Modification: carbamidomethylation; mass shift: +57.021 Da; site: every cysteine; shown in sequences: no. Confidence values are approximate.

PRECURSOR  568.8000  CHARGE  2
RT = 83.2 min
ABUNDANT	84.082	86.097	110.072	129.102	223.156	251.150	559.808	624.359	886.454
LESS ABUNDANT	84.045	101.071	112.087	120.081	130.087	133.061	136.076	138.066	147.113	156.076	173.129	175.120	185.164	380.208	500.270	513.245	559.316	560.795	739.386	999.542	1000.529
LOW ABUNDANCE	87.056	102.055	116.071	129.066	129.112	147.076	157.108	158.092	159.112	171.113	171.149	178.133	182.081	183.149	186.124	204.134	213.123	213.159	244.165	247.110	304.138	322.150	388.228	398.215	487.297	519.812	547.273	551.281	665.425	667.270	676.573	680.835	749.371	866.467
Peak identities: 175.120 = y1 +R | 388.228 = y3 +VN | 487.297 = y4 +V | 624.359 = y5 +H | 739.386 = y6 +D | 886.454 = y7 +F | 999.542 = y8 +L | 500.270 = y8++ | 251.150 = b2 +HL | 398.215 = b3 +F | 513.245 = b4 +D | 749.371 = b6 +HV | 157.108 = y1-H2O | 158.092 = y1-NH3 | 380.208 = b3-H2O | 223.156 = a2 | 86.097 = Imm-L/I | 87.056 = Imm-N | 110.072 = Imm-H | 112.087 = Imm-R-NH3 | 120.081 = Imm-F | 129.112 = Imm-R
Assignment: HLFDHVVNR
Confidence: fairly high
Not ruled out: nothing close
PTMs: none | Elemental formula: C51H77N17O13 | Calculated mass: 1135.5887 Da | Backbone bonds with an ion: 7 of 8 | Source protein: Unconventional myosin-VI (MYO6, Q9UM54) | Protein positions: 430-438

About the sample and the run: Organism(s): Homo sapiens. Sample details: material: glioblastoma cell line cells. Note that fragmentation was by HCD.